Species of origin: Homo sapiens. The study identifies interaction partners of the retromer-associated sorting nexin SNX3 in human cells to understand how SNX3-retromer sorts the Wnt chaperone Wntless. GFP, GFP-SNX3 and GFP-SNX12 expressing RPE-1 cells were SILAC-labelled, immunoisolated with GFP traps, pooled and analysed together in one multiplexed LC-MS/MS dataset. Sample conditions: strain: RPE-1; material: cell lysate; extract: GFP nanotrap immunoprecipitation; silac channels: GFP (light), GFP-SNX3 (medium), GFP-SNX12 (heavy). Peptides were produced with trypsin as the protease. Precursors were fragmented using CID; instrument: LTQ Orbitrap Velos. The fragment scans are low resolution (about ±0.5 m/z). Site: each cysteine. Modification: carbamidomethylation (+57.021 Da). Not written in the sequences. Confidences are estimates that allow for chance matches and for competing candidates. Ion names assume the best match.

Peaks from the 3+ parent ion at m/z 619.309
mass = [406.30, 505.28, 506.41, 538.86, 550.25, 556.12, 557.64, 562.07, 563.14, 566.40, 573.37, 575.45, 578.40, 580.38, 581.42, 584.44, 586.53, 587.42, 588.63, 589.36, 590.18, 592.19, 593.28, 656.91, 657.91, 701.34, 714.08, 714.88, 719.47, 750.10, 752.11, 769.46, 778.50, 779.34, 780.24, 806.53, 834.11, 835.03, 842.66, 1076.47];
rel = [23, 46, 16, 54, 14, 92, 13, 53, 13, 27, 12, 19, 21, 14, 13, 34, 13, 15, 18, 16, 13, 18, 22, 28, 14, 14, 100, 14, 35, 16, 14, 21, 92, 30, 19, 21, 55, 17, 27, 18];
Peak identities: 406.30 = y3, 505.28 = y4, 1076.47 = y9, 538.86 = y9^2, 656.91 = y11^2, 714.08 = y12^2, 778.50 = y13^2, 842.66 = y14^2, 562.07 = y14^3, 506.41 = y4 iso1
Potential peptides:
* GDQENVHPDVM(+15.99)LVQPR(+6.02) [0.80]
Precursor neutral mass: 1854.905 Da